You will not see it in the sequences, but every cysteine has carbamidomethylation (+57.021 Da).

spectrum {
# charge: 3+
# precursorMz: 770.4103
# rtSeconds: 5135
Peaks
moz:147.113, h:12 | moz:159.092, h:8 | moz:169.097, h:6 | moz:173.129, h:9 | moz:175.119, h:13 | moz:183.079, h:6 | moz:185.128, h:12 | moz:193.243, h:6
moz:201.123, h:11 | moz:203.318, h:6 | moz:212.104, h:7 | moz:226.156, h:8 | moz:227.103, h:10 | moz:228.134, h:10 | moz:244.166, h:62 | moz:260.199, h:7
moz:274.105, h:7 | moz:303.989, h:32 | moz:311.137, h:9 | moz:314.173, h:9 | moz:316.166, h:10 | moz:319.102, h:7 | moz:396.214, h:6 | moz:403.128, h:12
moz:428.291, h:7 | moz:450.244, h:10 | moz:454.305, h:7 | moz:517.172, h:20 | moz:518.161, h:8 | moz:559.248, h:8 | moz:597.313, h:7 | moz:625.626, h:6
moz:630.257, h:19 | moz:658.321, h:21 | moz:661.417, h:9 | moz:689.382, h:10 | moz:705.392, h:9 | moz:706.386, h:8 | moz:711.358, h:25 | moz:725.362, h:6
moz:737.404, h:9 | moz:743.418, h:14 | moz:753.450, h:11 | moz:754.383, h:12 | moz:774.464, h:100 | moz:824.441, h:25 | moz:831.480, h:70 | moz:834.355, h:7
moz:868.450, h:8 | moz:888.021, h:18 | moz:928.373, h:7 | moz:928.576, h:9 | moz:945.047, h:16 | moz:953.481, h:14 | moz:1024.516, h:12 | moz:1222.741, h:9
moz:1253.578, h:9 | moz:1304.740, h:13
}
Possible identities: {"ESGM[+15.9949]NLNPEVEGTLIRVPIPK": "99%"}
Modified residues: oxidation on M4
Formula: C100H169N27O33S
Calculated mass: 2308.2097 Da
Bond coverage: 10 of 20
From protein: Ribosome-recycling factor, mitochondrial (MRRF, Q0VCQ4)
Residues: 164-184
Protein's organism: Bos taurus
Precursor neutral mass: 2308.209 Da
Residues whose order the peaks leave open: E1-G3, P8-E9, E11-V17, P18-I19
Annotation: 147.113 = y1 | 212.104 = internal NP | 226.156 = y2-H2O | 227.103 = internal PE | 228.134 = internal NL | 244.166 = y2 | 274.105 = b3 | 403.128 = b4-H2O | 454.305 = y4 | 517.172 = b5-H2O | 518.161 = b5-NH3 | 630.257 = b6-H2O | 661.417 = y12++ | 774.464 = y14++ | 831.480 = y15++ | 888.021 = y16++ | 945.047 = y17++ | 1024.516 = b19-H2O++ | 1222.741 = y11
Probable second peptide in the scan: ISDQDNDGTLNDAELNFFQR, charge 3, m/z 771.35; its peaks: 175.119 = y1 | 201.123 = b2 | 450.244 = y3 | 597.313 = y4 | 711.358 = y5 | 824.441 = y6 | 953.481 = y7

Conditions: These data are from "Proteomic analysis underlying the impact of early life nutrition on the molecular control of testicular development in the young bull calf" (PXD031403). The sample was sourced from Bos taurus. Recorded for this sample: material: testes parenchyma. The peptides come from proteins digested with trypsin. Instrument: Q Exactive (fragmentation by HCD).